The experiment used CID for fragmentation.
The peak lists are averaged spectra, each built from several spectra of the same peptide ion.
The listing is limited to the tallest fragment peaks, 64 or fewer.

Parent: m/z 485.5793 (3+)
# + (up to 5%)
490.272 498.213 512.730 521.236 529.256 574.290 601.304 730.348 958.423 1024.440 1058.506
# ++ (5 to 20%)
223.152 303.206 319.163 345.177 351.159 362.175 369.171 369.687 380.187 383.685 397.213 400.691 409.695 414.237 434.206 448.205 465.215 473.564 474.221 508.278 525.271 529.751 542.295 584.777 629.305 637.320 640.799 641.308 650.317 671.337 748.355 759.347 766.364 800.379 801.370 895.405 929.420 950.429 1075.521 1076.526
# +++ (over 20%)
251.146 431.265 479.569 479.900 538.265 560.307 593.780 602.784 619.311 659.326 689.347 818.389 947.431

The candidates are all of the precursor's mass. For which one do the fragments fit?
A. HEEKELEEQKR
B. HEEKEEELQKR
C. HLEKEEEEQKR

Selected: C, HLEKEEEEQKR. The matched b and y ions number 13 for A, 6 for B and 25 for C.

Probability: 0.99
Identified fragments:
a2: 223.152
b2: 251.146
y2: 303.206
b5²⁺: 319.163
y5²⁺: 345.177
b3-H2O: 362.175
b3: 380.187
b6²⁺: 383.685
y6-H2O²⁺: 400.691
y6²⁺: 409.695
y3-NH3: 414.237
y3: 431.265
b7²⁺: 448.205
y7-H2O²⁺: 465.215
y7²⁺: 474.221
p-H2O³⁺: 479.569
p-NH3³⁺: 479.900
b4-H2O: 490.272
b4: 508.278
b8²⁺: 512.730
y8-H2O²⁺: 529.256
y8-NH3²⁺: 529.751
y8²⁺: 538.265
y4-H2O: 542.295
y4: 560.307
y9-H2O²⁺: 593.780
y9²⁺: 602.784
b5-H2O: 619.311
b5: 637.320
b10²⁺: 640.799
b10²⁺ iso1: 641.308
y10-H2O²⁺: 650.317
y10²⁺: 659.326
y5-H2O: 671.337
y5: 689.347
b6-H2O: 748.355
b6: 766.364
y6-H2O: 800.379
y6-NH3: 801.370
y6: 818.389
b7: 895.405
y7-H2O: 929.420
y7: 947.431
b8: 1024.440
y8-NH3: 1058.506
y8: 1075.521
y8 iso1: 1076.526